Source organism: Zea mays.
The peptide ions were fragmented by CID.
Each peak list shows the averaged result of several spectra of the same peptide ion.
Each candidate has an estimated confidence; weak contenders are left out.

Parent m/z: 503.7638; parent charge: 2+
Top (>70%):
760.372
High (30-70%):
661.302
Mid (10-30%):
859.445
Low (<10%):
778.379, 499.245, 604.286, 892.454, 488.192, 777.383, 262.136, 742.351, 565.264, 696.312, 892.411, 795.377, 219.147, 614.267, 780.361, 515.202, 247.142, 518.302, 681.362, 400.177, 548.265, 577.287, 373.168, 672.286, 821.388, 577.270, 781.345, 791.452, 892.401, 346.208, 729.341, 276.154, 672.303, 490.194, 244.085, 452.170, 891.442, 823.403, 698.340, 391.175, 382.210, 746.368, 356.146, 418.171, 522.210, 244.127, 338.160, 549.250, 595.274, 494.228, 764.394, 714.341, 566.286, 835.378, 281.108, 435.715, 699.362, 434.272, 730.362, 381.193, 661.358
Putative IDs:
* FVVGVNEDK, probability 99%
Chemical formula: C45H71N11O15
Monoisotopic mass: 1005.5131 Da
Matched intensity: 61%
Order not fixed by the main ion series: V5-N6, D8-K9
Ions assigned: 219.147 (a2); 244.085 (NE internal); 244.127 (y2-H2O); 247.142 (b2); 262.136 (y2); 346.208 (b3); 373.168 (y3-H2O); 391.175 (y3); 400.177 (GVNE internal); 488.192 (y4-NH3); 604.286 (y5); 661.302 (y6); 742.351 (y7-H2O); 760.372 (y7); 859.445 (y8)